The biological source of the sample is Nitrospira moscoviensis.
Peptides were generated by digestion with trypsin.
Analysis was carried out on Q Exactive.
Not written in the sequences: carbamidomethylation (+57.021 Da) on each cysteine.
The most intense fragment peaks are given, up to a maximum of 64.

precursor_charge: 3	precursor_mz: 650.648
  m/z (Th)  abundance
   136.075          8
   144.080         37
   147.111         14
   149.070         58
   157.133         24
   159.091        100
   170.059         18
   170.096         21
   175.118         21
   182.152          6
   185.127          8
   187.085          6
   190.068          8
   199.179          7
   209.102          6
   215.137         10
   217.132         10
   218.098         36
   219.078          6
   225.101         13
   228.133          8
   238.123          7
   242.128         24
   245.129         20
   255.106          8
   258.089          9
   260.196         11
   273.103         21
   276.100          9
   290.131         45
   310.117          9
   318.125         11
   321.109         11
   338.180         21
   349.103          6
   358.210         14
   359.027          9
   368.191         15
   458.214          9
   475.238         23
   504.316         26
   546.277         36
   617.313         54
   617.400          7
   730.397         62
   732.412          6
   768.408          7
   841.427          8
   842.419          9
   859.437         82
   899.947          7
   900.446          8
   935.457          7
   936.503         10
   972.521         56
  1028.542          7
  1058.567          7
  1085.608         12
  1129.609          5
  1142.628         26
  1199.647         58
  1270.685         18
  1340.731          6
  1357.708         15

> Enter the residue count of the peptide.
It contains 18 residues.

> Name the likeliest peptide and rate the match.
WMGSMSAGGLIELAAHYR (99%)

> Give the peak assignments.
136.075 (immonium Y); 157.133 (internal LA-CO); 159.091 (immonium W); 175.118 (y1+); 185.127 (internal LA); 209.102 (internal AH); 219.078 (internal SM); 228.133 (internal GGL); 238.123 (y3++); 258.089 (internal MGS-H2O); 276.100 (internal MGS); 290.131 (a2+); 318.125 (b2+); 338.180 (y2+); 458.214 (y3-NH3+); 475.238 (y3+); 546.277 (y4+); 617.313 (y5+); 730.397 (y6+); 841.427 (y7-H2O+); 842.419 (y7-NH3+); 859.437 (y7+); 972.521 (y8+); 1085.608 (y9+); 1142.628 (y10+); 1199.647 (y11+); 1270.685 (y12+); 1357.708 (y13+)